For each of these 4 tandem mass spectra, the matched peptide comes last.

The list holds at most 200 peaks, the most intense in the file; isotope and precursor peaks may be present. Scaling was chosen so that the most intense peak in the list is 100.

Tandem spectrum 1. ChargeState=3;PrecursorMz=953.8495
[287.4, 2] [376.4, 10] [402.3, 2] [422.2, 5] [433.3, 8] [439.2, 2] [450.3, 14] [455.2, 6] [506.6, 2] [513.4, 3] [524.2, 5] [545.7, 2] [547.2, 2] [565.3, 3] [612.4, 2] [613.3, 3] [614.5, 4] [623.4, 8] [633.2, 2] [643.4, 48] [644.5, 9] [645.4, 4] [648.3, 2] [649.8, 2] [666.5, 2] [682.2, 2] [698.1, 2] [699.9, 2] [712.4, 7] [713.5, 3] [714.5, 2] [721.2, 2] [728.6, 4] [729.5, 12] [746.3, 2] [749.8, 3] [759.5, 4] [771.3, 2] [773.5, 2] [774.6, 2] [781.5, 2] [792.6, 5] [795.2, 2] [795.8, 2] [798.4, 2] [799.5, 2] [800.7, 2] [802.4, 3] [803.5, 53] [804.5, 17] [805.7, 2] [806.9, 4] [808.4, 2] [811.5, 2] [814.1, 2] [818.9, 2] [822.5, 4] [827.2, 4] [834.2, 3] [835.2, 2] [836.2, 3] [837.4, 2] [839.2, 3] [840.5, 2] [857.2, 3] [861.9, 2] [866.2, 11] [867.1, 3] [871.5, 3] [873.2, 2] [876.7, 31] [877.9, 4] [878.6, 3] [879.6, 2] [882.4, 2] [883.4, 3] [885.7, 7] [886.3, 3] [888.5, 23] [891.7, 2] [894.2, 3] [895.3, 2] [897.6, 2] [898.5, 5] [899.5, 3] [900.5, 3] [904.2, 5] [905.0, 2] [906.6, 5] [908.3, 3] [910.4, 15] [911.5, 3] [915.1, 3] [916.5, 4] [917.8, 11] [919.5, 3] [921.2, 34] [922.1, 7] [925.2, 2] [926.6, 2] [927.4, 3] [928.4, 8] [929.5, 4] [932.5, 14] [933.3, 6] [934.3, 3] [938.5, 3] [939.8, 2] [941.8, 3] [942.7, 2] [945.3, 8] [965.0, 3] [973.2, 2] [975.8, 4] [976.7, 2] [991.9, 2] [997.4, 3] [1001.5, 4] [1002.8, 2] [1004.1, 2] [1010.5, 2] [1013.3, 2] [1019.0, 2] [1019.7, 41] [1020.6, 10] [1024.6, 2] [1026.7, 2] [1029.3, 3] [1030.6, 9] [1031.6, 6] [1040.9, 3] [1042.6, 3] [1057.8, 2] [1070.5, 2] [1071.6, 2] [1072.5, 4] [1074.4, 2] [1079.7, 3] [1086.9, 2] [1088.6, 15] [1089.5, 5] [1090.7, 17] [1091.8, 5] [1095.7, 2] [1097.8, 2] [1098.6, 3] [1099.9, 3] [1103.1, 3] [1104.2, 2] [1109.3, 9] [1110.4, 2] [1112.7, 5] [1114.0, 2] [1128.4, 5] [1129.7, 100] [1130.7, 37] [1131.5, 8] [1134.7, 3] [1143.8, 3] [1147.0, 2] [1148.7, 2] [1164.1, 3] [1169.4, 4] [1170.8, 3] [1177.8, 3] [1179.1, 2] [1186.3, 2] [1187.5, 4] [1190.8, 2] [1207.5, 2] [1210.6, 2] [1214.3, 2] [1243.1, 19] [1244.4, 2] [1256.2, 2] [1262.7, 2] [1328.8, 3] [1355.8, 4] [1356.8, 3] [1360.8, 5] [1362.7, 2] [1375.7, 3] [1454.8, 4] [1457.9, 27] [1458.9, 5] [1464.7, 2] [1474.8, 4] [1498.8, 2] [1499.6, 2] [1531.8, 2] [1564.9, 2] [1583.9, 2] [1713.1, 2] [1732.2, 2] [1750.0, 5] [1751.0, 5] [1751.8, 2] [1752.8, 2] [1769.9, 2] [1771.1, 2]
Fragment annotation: 376.4 = y1 +K(tmt), 643.4 = y4 +PGL, 803.5 = y5 +C(cam), 932.5 = y6 +E, 1019.7 = y7 +S, 1090.7 = y8 +A, 866.2 = y14²⁺, 513.4 = b3 +(tmt)-AIV, 614.5 = b4 +T, 917.8 = b7 +TDS, 1030.6 = b8 +L, 1129.7 = b9 +V, 1355.8 = b11 +PE, 921.2 = b16²⁺, 1109.3 = b19²⁺ +SEC(cam), 1243.1 = b22²⁺ +PGL, 876.7 = b15-H2O²⁺, 644.5 = y4 M+1, 804.5 = y5 M+1, 933.3 = y6 M+1, 1020.6 = y7 M+1, 1031.6 = b8 M+1, 1091.8 = y8 M+1, 1130.7 = b9 M+1, 1356.8 = b11 M+1
Possible peptides:
* (tmt)-AIVTTDSLVPEVESVASEC(cam)PGLK(tmt), probability 98%
Precursor mass error: -3.0 ppm
Intensity explained: 46%
Residues whose order the peaks leave open: A1-V3, T5-S7, P10-E11, V12-V15, P20-L22

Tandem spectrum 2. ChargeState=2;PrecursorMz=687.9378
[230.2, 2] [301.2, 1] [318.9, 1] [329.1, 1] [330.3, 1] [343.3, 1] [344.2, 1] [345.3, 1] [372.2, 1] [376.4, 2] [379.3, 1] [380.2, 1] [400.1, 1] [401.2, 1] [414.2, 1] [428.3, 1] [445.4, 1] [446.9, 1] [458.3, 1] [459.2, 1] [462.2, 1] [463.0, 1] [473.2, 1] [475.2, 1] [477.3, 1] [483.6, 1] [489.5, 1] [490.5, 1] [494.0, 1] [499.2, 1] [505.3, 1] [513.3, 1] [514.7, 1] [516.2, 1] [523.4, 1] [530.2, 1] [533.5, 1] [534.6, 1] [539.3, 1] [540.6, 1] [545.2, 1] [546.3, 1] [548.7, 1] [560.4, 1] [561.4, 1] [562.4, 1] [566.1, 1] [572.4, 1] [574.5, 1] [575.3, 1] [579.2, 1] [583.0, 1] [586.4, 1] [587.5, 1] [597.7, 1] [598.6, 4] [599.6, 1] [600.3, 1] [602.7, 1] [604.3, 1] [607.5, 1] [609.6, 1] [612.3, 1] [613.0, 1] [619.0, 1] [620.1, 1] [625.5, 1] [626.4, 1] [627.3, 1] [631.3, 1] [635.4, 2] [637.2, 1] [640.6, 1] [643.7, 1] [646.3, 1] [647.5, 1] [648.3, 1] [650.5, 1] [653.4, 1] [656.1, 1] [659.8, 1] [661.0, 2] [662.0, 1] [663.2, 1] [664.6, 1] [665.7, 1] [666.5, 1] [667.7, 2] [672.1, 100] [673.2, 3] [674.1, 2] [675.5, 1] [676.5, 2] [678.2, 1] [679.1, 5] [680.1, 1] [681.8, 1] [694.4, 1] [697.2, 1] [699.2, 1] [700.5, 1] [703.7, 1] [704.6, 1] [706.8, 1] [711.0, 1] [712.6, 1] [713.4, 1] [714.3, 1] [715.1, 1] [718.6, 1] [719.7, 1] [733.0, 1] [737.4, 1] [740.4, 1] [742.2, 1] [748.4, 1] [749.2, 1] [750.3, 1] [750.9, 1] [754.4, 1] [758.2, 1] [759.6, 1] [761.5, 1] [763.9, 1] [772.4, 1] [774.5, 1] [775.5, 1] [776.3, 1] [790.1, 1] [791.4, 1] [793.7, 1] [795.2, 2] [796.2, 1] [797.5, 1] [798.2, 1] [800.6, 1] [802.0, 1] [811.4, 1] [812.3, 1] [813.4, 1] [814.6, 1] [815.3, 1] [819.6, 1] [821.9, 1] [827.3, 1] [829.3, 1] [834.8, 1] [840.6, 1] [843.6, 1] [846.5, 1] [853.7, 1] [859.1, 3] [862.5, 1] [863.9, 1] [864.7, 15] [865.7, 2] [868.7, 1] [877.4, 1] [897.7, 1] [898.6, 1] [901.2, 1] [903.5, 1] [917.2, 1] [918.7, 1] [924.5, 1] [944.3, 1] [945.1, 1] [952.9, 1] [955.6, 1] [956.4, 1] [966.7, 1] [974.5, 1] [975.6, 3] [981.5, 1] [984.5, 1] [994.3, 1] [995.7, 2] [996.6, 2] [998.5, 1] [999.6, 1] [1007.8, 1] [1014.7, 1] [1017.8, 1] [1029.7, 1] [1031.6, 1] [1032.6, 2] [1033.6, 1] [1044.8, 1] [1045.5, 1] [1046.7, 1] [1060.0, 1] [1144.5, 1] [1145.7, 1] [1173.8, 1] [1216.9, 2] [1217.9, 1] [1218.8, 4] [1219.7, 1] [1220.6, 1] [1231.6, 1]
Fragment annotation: 376.4 = y1 +K(tmt), 975.6 = y7, 1032.6 = y8 +G, 679.1 = p-H2O²⁺, 1033.6 = y8 M+1
Possible peptides:
* (tmt)-LGLNISATK(tmt), probability 90%
Precursor mass error: -2.7 ppm
Intensity explained: 5%
Residues whose order the peaks leave open: L3-T8

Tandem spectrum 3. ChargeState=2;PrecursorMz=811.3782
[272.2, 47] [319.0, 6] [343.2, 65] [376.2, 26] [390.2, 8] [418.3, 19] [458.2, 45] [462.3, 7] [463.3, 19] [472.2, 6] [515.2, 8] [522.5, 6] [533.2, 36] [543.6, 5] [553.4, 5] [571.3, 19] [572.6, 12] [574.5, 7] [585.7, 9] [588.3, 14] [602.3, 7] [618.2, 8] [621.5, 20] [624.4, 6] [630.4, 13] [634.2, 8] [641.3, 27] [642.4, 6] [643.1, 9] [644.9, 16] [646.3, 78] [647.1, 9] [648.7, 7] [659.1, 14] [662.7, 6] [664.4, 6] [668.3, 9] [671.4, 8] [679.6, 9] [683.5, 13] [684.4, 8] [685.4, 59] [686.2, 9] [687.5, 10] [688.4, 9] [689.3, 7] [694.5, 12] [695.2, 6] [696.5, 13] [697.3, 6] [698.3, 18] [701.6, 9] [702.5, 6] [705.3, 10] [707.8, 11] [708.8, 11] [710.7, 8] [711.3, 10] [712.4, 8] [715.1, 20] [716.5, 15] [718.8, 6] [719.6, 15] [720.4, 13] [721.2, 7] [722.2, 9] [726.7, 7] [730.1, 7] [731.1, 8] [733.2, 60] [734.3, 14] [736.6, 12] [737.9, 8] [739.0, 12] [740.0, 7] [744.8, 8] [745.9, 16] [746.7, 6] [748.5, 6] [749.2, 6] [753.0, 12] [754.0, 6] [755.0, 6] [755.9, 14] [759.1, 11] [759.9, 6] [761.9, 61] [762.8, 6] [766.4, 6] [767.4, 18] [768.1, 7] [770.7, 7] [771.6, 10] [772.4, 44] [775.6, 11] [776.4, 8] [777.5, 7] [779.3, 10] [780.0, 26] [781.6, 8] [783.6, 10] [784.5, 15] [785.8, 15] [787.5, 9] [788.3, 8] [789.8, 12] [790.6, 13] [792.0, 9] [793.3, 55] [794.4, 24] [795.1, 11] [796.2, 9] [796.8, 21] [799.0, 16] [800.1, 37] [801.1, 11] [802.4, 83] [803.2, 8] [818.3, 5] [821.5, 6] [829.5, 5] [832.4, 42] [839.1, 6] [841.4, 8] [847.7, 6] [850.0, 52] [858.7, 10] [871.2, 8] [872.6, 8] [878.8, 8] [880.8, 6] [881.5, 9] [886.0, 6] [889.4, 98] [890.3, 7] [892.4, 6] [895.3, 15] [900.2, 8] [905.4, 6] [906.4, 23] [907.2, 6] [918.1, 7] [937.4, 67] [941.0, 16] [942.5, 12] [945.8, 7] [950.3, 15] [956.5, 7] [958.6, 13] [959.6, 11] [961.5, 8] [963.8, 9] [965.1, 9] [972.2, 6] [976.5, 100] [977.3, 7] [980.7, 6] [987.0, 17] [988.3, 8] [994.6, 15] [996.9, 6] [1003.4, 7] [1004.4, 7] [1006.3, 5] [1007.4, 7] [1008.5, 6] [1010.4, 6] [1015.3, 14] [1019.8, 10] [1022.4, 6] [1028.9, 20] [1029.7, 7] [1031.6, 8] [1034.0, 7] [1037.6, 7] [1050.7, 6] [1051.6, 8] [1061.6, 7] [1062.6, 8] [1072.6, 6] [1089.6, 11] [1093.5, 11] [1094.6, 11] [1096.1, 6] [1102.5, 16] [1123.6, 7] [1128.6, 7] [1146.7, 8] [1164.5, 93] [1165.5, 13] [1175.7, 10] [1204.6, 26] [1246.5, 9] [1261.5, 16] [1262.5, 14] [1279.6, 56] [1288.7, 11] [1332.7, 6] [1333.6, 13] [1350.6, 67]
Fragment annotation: 272.2 = y2 +PR, 343.2 = y3 +A, 458.2 = y4 +D, 571.3 = y5 +I, 685.4 = y6 +N, 832.4 = y7 +F, 889.4 = y8 +G, 976.5 = y9 +S, 1089.6 = y10 +L, 1204.6 = y11 +D, 418.3 = b3 +(ac)-M(ox)EV, 533.2 = b4 +D, 646.3 = b5 +L, 733.2 = b6 +S, 937.4 = b8 +GF, 1164.5 = b10 +NI, 1279.6 = b11 +D, 1350.6 = b12 +A, 668.3 = y6-NH3, 1072.6 = y10-NH3, 515.2 = b4-H2O, 1261.5 = b11-H2O, 1333.6 = b12-NH3, 390.2 = a3, 618.2 = a5, 705.3 = a6, 802.4 = p-H2O²⁺, 647.1 = b5 M+1, 686.2 = y6 M+1, 734.3 = b6 M+1, 890.3 = y8 M+1, 977.3 = y9 M+1, 1165.5 = b10 M+1
Possible peptides:
* (ac)-M(ox)EVDLSGFNIDAPR, probability 99%
Precursor mass error: -2.2 ppm
Intensity explained: 40%
Residues whose order the peaks leave open: M1-V3, P13-R14

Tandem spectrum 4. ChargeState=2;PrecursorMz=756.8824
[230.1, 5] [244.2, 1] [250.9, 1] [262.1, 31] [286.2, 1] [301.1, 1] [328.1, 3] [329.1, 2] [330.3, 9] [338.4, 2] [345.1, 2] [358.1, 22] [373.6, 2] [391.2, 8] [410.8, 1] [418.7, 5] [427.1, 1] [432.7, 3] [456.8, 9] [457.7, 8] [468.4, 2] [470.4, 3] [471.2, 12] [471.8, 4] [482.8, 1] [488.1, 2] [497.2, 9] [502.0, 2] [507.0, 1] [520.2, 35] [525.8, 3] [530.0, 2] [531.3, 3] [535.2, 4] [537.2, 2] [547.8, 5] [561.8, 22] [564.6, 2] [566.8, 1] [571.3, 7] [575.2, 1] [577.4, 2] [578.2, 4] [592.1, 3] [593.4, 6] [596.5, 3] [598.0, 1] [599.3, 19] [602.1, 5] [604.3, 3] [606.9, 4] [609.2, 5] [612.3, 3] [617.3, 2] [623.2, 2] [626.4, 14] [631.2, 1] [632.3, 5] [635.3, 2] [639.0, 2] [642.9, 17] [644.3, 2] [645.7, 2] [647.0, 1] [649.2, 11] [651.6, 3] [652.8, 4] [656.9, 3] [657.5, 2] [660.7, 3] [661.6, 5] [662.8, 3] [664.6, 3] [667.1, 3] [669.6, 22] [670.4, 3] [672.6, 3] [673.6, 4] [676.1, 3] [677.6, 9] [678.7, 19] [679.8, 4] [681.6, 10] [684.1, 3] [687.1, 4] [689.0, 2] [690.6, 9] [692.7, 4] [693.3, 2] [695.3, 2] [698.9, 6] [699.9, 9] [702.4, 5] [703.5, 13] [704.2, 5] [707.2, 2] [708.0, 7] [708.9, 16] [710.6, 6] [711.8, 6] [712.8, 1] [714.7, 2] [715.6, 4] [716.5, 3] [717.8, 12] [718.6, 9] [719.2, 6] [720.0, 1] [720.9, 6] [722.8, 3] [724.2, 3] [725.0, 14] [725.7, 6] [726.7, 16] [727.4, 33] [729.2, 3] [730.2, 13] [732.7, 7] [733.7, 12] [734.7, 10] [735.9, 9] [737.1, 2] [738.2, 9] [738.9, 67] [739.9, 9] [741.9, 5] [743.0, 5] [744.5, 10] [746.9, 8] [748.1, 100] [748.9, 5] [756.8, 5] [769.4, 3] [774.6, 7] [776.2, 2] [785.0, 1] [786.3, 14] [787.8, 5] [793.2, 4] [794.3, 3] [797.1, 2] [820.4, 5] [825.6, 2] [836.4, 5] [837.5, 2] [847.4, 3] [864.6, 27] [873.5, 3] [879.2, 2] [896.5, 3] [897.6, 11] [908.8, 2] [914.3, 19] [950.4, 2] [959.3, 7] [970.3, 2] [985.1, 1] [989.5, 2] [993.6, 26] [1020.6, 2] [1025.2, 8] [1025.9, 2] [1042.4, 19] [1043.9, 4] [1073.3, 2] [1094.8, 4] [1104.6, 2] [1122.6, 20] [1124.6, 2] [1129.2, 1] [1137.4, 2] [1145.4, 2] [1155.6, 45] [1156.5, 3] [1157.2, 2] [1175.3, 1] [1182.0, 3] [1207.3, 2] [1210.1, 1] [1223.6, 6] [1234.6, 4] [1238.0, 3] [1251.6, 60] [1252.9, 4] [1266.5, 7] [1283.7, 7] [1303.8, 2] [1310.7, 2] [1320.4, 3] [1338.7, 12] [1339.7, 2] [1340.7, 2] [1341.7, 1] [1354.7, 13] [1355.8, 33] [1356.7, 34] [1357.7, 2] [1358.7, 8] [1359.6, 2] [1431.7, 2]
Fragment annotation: 262.1 = y2 +SR, 391.2 = y3 +E, 520.2 = y4 +E, 649.2 = y5 +E, 786.3 = y6 +H, 914.3 = y7 +Q, 1042.4 = y8 +Q, 1155.6 = y9 +L, 358.1 = b1 +(tmt)-Q, 471.2 = b2 +L, 599.3 = b3 +Q, 727.4 = b4 +Q, 864.6 = b5 +H, 993.6 = b6 +E, 1122.6 = b7 +E, 561.8 = b7²⁺, 1251.6 = b8 +E, 626.4 = b8²⁺, 1338.7 = b9 +S, 632.3 = y5-NH3, 896.5 = y7-H2O, 1104.6 = b7-H2O, 1234.6 = b8-NH3, 330.3 = a1, 571.3 = a3, 748.1 = p-H2O²⁺, 1156.5 = y9 M+1, 1339.7 = b9 M+1
Possible peptides:
* (tmt)-QLQQHEEESR, probability 99%
Precursor mass error: -1.9 ppm
Intensity explained: 40%
Residues whose order the peaks leave open: none

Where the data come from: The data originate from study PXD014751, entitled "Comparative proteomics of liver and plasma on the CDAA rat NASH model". The sample under study is from Rattus norvegicus. Experimental condition: strain: Han Wistar (RjHan:WI); time: 12 weeks on diet; diet: CDAA and CSAA animals mixed in one TMT plex. The protease here was trypsin. The fragmentation method was CID, and the measurements were made on Orbitrap Fusion Lumos. Fragment tolerance: 0.5 m/z.